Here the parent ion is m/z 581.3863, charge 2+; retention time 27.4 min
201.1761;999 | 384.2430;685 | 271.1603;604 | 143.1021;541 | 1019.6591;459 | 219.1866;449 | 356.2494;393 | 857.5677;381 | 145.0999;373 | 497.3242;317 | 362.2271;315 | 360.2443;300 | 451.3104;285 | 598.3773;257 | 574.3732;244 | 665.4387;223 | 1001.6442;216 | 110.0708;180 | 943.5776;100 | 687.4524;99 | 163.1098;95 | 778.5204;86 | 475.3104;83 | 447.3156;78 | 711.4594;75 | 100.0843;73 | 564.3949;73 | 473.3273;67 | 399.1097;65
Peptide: IRNITIK(+304.21)
Probability: 90%
Modifications: an iTRAQ 8-plex tag on K7 | Molecular formula: C45[13C]7H96N15[15N]O13 | Theoretical neutral mass: 1160.7548 Da | Precursor mass error: +2.8 ppm | Taxon: Ctenopharyngodon idella | Precursor neutral mass: 1160.758 Da | Order not shown by the fragments: I1-N3
Identified fragments:
* 384.2430 = b3
* 451.3104 = y1
* 497.3242 = b4
* 564.3949 = y2
* 598.3773 = b5
* 665.4387 = y3
* 711.4594 = b6
* 778.5204 = y4

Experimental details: Sample source (organism): Ctenopharyngodon idella. Grass carp were immunised with a targeted-epitope gene vaccine against Vibrio mimicus and the host proteome was compared with a control using iTRAQ labelling. The samples were the same as those used for RNA sequencing. Cleavage enzyme: trypsin. Instrument of acquisition: Q Exactive.